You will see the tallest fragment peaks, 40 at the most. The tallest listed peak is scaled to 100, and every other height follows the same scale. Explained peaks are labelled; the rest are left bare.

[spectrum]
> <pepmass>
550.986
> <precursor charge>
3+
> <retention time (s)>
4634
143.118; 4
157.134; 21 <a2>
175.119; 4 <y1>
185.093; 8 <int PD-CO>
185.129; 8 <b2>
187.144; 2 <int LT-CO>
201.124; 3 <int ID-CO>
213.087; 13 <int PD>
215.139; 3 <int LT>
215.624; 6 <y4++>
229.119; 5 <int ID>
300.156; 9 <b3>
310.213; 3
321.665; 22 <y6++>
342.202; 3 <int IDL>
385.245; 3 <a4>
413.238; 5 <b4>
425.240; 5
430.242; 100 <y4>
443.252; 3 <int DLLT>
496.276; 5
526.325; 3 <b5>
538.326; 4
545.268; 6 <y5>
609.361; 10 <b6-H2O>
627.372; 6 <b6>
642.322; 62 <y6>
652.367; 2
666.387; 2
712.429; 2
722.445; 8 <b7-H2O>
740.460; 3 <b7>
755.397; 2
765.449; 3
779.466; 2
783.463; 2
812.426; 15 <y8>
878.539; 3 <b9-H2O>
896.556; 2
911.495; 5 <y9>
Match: AIDLLTLVGIPDPASR
Conf.: near certain, 99%
Formula: C74H127N19O23 | Calculated mass: 1649.9352 Da | Explained intensity: 90% | Bonds covered: 11 of 15 | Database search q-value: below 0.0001 | Species: Photorhabdus laumondii | Measured neutral mass: 1649.936 Da

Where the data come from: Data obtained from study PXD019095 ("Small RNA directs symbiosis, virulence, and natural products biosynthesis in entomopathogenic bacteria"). The sample analysed here came from Photorhabdus laumondii. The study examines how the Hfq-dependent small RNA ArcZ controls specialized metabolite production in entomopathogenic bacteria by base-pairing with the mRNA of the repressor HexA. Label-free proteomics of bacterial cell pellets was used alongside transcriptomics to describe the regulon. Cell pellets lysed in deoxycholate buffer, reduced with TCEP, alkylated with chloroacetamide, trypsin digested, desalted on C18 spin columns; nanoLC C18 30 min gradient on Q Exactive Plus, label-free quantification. Cleaved with trypsin.